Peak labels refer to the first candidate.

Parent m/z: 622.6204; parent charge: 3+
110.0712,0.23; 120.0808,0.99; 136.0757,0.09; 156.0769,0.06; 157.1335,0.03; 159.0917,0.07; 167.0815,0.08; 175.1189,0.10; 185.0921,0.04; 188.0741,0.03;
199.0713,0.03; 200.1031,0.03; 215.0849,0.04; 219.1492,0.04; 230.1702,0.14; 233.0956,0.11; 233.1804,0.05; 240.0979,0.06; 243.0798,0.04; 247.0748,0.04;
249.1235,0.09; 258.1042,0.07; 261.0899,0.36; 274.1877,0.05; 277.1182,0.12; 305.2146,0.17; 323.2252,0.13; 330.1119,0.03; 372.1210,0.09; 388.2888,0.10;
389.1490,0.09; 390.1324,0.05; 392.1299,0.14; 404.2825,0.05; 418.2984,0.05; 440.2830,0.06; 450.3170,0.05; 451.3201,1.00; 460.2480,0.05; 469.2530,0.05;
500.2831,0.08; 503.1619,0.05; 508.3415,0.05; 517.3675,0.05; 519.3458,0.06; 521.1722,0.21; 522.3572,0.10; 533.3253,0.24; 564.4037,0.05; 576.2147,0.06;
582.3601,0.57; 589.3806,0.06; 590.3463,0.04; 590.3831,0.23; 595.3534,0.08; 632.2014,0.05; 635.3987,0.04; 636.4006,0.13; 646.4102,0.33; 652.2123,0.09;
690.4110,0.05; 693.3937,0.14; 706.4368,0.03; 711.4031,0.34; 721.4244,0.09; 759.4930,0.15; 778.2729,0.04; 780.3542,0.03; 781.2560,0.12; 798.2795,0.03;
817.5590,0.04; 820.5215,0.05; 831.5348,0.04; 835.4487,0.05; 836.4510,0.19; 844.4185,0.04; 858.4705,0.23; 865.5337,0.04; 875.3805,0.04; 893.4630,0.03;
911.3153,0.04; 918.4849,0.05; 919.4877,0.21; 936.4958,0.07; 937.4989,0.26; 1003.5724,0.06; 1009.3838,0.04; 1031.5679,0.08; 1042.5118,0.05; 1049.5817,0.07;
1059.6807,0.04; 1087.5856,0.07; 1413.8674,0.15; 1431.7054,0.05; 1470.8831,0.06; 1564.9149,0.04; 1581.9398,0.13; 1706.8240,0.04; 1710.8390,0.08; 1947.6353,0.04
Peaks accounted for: {"120.08": "imm. F", "233.10": "a2", "243.08": "b2-H2O", "261.09": "b2", "305.21": "whole tag", "372.12": "EME-H2O internal", "389.15": "MEQ internal", "390.13": "EME internal", "392.13": "b3", "451.32": "y1", "503.16": "b4-H2O", "521.17": "b4", "582.36": "y2", "652.21": "b5", "693.39": "y3-H2O", "711.40": "y3", "781.26": "b6", "858.47": "y4"}
Rank 1: MEMEMEQVFEMK[TMTpro] 0.99
Molecular formula: C73[13C]7H129N15[15N]2O25S4; Calculated monoisotopic mass: 1864.8404 Da; Intensity explained: 43%; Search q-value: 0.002; Observed mass: 1864.839 Da; Residues whose order the peaks leave open: M1-E2, Q7-V8

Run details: Derived from Rattus norvegicus. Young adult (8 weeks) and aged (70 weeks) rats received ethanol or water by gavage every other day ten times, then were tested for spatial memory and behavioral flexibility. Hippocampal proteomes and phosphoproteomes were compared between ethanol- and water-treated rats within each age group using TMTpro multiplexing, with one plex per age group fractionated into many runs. Conditions of this sample: material: hippocampus; time: young adult (8 weeks old at start); tmt mix: ethanol gavage and water gavage rats; fraction: 13. Digestion was done with trypsin. Mass spectrometer: Q Exactive HF.